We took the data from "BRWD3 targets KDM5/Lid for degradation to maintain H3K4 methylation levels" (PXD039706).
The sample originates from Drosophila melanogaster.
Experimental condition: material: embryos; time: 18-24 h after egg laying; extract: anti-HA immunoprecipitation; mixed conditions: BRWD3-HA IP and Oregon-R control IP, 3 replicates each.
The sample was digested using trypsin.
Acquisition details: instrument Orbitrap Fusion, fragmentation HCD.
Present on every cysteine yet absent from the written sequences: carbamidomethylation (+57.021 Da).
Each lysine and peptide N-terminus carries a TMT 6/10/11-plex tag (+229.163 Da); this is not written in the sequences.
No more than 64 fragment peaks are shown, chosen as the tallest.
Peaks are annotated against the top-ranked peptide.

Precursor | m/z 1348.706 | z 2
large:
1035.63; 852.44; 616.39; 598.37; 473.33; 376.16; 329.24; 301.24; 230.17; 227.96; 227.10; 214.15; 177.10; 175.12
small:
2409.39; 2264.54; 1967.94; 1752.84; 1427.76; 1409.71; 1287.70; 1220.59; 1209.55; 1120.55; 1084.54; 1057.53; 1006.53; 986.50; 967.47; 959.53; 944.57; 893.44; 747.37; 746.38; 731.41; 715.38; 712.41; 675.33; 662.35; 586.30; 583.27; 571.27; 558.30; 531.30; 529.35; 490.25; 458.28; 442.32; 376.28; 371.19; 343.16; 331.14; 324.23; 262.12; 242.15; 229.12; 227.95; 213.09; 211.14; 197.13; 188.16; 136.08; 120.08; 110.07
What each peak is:
175.12 y1 +R
583.27 y4 +FTC
852.44 y7 +GLV
967.47 y8 +D
1409.71 y12
1752.84 y15 +VED
1967.94 y18 +GGT
329.24 b1 +V
442.32 b2 +I
529.35 b3 +S
616.39 b4 +S
944.57 b8
1287.70 b11 +VED
301.24 a1
120.08 Imm-F
230.17 cleaved tag
Peptide: VISSLGGTVEDTELVDGLVFTCR
Probability correct: 99%
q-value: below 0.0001; From protein: T-complex protein 1 subunit delta (CCT4, Q9VK69); Species: Drosophila melanogaster